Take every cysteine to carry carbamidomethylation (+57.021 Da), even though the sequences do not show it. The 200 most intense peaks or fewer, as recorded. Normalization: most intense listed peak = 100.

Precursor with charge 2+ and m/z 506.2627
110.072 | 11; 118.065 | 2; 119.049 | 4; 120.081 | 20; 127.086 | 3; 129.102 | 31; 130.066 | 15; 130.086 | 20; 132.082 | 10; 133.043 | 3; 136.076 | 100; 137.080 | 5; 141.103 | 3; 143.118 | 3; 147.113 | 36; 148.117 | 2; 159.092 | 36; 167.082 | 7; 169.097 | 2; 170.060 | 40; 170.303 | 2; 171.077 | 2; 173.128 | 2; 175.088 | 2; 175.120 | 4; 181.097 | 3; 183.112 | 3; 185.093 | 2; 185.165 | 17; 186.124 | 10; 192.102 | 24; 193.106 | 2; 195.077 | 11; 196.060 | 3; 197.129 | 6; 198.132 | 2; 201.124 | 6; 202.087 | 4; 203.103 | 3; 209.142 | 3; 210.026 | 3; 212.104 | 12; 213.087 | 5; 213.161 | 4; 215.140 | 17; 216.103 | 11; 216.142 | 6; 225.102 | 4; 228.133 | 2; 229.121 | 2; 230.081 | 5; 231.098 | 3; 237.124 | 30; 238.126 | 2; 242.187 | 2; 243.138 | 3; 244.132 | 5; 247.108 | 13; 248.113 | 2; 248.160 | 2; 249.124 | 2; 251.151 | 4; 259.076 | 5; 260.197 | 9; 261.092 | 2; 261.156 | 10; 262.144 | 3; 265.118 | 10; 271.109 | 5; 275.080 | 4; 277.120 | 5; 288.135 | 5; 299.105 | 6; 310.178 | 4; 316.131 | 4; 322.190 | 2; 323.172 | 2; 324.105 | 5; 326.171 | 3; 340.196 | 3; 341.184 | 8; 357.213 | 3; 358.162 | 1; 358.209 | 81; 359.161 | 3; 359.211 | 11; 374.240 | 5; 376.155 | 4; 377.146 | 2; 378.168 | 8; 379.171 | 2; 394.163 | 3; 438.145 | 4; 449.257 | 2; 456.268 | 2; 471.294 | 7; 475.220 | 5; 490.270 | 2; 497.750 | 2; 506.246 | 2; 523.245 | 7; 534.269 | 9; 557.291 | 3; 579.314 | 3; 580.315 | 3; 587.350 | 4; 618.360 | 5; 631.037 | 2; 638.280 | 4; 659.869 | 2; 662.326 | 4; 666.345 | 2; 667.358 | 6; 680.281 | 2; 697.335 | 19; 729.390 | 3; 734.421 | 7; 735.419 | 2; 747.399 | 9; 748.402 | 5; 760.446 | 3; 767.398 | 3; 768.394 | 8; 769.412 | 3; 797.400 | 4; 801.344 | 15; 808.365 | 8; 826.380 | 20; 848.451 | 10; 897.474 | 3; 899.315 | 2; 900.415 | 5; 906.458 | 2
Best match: YTEFIPNK
Estimated probability: 0.99
Mods: none | Molecular formula: C48H70N10O14 | Explained intensity: 43% | Measured neutral mass: 1010.511 Da | Residues the ladder does not order: none
Fragment matches: 120.081 [imm. F]; 129.102 [y1-H2O]; 130.086 [y1-NH3]; 136.076 [imm. Y]; 137.080 [imm. Y isotope]; 147.113 [y1]; 148.117 [y1 isotope]; 237.124 [a2]; 238.126 [a2 isotope]; 244.132 [y2-NH3]; 247.108 [b2-H2O]; 248.113 [b2-H2O isotope]; 261.156 [y2]; 265.118 [b2]; 340.196 [y3-H2O]; 341.184 [y3-NH3]; 358.209 [y3]; 359.211 [y3 isotope]; 376.155 [b3-H2O]; 378.168 [int TEF]; 379.171 [int TEF isotope]; 394.163 [b3]; 471.294 [y4]; 497.750 [precursor-NH3++]; 618.360 [y5]; 729.390 [y6-H2O]; 747.399 [y6]; 748.402 [y6 isotope]; 848.451 [y7]
Probable co-eluting peptide: WEYCNLK/2 at m/z 506.73, with 260.197 [y2]; 316.131 [b2]; 374.240 [y3]; 534.269 [y4]; 697.335 [y5]; 826.380 [y6]

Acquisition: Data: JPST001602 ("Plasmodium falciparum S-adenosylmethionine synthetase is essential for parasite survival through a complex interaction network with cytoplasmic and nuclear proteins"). Cleaved with trypsin. Precursors were fragmented using HCD.